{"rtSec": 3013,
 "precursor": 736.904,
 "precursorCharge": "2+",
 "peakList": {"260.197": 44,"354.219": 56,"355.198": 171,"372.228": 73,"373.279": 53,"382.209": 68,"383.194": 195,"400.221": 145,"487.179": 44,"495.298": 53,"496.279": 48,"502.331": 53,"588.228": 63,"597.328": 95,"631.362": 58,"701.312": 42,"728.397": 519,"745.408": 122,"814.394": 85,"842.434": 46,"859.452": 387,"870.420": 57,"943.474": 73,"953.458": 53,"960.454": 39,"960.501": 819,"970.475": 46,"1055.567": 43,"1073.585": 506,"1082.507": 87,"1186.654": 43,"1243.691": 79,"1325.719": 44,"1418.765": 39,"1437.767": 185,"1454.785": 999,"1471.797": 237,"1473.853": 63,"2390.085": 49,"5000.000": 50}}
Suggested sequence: QTGLLTNNEELLK - 99%
Modified residues: none; Molecular formula: C63H109N17O23; Backbone bonds with an ion: 10 of 12; Source protein: Uncharacterized protein (EDS130_LOCUS11226, A0A814BPK2); Order taken from the database: Q1-T2, L12-K13
Peak assignments: 260.197 is y2, 373.279 is y3, 382.209 is b4-H2O, 383.194 is b4-NH3, 400.221 is b4, 487.179 is internal NNEE, 495.298 is b5-H2O, 496.279 is b5-NH3, 502.331 is y4, 597.328 is b6-NH3, 631.362 is y5, 728.397 is b7, 745.408 is y6, 842.434 is b8, 859.452 is y7, 943.474 is y8-NH3, 953.458 is b9-H2O, 960.501 is y8, 1055.567 is y9-H2O, 1073.585 is y9, 1082.507 is b10-H2O, 1186.654 is y10, 1243.691 is y11

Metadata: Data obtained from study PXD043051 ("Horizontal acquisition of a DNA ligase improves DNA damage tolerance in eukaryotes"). The sample analysed here came from Adineta vaga. Conditions of this sample: material: whole animal soluble protein extract. The enzyme used for digestion was trypsin. Analysis was carried out on timsTOF Pro.